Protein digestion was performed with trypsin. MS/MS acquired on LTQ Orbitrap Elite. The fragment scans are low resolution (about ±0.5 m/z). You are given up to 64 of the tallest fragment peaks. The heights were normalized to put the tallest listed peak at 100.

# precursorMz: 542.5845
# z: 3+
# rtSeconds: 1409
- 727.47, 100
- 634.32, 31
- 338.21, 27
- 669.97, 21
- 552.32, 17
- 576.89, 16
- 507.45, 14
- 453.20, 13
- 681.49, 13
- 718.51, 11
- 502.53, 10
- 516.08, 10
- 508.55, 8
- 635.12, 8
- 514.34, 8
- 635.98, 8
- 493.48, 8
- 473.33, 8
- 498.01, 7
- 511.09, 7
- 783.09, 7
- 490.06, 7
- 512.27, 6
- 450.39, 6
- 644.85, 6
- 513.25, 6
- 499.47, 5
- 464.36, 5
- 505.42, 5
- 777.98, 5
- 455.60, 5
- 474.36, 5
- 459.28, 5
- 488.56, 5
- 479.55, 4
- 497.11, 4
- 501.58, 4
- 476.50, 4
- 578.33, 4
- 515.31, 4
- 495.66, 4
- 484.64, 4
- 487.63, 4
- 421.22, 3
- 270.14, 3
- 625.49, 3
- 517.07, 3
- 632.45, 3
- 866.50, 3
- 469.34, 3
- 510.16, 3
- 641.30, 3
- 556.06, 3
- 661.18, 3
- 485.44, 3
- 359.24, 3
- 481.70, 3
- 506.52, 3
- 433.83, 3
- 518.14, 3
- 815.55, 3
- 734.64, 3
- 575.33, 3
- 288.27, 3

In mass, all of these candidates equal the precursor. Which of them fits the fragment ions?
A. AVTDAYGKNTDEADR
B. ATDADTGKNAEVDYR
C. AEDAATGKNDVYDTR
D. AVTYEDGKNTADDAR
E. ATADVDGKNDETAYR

It's B: ATDADTGKNAEVDYR. The b and y ion matches total 4 for A, 19 for B, 3 for C, 5 for D and 7 for E.

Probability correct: 99%
Peak identities:
ion	m/z
y2	338.21
b4	359.24
y3	453.20
y4	552.32
b6	575.33
y10(2+)	576.89
y11(2+)	634.32
y12(2+)	669.97
y5	681.49
y13-18(2+)	718.51
y13(2+)	727.47
y7	866.50